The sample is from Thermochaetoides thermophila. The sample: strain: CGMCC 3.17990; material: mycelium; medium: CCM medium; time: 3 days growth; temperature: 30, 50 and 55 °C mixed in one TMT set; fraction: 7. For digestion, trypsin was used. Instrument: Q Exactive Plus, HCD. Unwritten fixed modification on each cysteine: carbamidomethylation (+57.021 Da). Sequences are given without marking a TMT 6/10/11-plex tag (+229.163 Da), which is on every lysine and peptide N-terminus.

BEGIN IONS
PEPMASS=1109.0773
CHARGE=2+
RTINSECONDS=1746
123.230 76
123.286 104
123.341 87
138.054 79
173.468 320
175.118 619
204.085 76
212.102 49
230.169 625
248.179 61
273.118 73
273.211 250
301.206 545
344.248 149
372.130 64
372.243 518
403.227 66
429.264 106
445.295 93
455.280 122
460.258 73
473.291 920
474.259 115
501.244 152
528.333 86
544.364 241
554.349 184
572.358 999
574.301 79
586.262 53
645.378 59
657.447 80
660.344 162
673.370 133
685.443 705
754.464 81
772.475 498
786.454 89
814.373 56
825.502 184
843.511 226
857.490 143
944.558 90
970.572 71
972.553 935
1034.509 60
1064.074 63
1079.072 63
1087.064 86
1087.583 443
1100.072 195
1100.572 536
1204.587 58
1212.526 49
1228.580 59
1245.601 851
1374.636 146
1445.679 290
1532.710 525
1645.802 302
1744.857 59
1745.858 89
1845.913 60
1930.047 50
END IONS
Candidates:
- AATVISAEPNCTLWALDR: 99%
Elemental formula: C94[13C]4H158N25[15N]O30S
Theoretical neutral mass: 2216.1462 Da
Source protein: cAMP-dependent protein kinase regulatory subunit (CTHT_0052350, G0SDM9)
Protein positions: 220-237
Precursor neutral mass: 2216.140 Da
Order not shown by the fragments: P9-N10, C11-L13, W14-A15, L16-D17
Matched peaks: 175.118 is y1, 403.227 is y3, 660.344 is y5, 1034.509 is y8, 1245.601 is y10, 1374.636 is y11, 1445.679 is y12, 1532.710 is y13, 1645.802 is y14, 1744.857 is y15, 1845.913 is y16, 301.206 is b1, 372.243 is b2, 473.291 is b3, 572.358 is b4, 685.443 is b5, 772.475 is b6, 843.511 is b7, 972.553 is b8, 273.118 is y2-NH3, 1228.580 is y10-NH3, 455.280 is b3-H2O, 554.349 is b4-H2O, 754.464 is b6-H2O, 825.502 is b7-H2O, 273.211 is a1, 344.248 is a2, 445.295 is a3, 544.364 is a4, 657.447 is a5, 944.558 is a8, 1100.072 is p-H2O^2, 1100.572 is p-NH3^2, 212.102 is int(PN), 372.130 is int(PNC), 586.262 is int(PNCTL), 230.169 is tag ion, 1745.858 is y15 M+1